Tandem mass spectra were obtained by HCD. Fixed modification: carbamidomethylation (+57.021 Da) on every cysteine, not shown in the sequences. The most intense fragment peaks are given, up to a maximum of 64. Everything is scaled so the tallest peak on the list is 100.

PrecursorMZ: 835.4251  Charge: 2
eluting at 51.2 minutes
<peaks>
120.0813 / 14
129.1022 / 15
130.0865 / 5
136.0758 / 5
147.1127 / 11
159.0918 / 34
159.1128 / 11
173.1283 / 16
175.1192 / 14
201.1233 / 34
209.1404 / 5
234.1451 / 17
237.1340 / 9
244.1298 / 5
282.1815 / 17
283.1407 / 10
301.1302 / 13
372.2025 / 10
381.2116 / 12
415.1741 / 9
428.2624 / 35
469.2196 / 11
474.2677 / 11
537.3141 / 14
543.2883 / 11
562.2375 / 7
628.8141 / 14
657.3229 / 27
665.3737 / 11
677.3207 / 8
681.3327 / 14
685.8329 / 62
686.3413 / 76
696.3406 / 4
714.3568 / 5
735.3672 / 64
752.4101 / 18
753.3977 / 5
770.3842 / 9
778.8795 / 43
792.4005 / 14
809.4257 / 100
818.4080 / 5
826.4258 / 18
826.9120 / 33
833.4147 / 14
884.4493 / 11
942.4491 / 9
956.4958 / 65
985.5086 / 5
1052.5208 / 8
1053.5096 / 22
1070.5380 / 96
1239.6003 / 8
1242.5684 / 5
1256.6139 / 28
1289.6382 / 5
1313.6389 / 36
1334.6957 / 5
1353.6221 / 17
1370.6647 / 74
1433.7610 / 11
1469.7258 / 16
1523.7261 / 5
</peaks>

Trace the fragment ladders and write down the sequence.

The precursor at m/z 835.4251, charge 2+, has a neutral mass of 1668.836 Da.

y ladder, starting at 19.018 for water plus a proton, read from the C-terminus:
y1 147.1127: +128.0949 = K
y2 234.1451: +87.0324 = S
y3 381.2116: +147.0665 = F
y4 537.3141: +156.1025 = R
y5 665.3737: +128.0596 = Q
y6 752.4101: +87.0364 = S
y7 809.4257: +57.0156 = G
y8 956.4958: +147.0701 = F
y9 1070.5380: +114.0422 = N
y10 1256.6139: +186.0759 = W
y11 1313.6389: +57.0250 = G
y12 1370.6647: +57.0258 = G
y13 1469.7258: +99.0611 = V
How far from the last y ion to MH+? 200.12 = a mass that would fit L/I + S, or T + V

b ladder, starting at 1.007 for a proton, read from the N-terminus:
b2 201.1233: +200.1160 = a mass that would fit L/I + S, or T + V
b? 714.3568: +513.2335 = an unassigned stretch
b? 1289.6382: +575.2814 = an unassigned stretch
b? 1523.7261: +234.0879 = a mass that would fit A + Y, or F + S
From the last b ion up to MH+ less water: 128.11 = K

Putting the steps together: (200.1160 Da)VGGWNFGSQRFSK. This is not a full sequence.

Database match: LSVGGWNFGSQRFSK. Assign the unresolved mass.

The gap of 200.1160 is LS, calculated 200.116.
The peptide's calculated mass is 1668.837 Da.

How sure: 0.99
Fragment ions: 120.08 is imm F; 129.10 is y1-H2O+; 130.09 is y1-NH3+; 147.11 is y1+; 159.09 is imm W; 173.13 is a2+; 201.12 is b2+; 234.15 is y2+; 244.13 is int. SVG; 282.18 is b3-H2O+; 301.13 is int. WN; 381.21 is y3+; 415.17 is int. GGWN; 537.31 is y4+; 628.81 is y10++; 657.32 is y11++; 665.37 is y5+; 677.32 is y12-NH3++; 685.83 is y12++; 696.34 is b7-H2O+; 714.36 is b7+; 735.37 is y13++; 752.41 is y6+; 778.88 is y14++; 792.40 is y7-NH3+; 809.43 is y7+; 826.43 is prec-H2O++; 826.91 is prec-NH3++; 956.50 is y8+; 1052.52 is y9-H2O+; 1053.51 is y9-NH3+; 1070.54 is y9+; 1239.60 is y10-NH3+; 1256.61 is y10+; 1289.64 is b12+; 1313.64 is y11+; 1353.62 is y12-NH3+; 1370.66 is y12+; 1469.73 is y13+; 1523.73 is b14+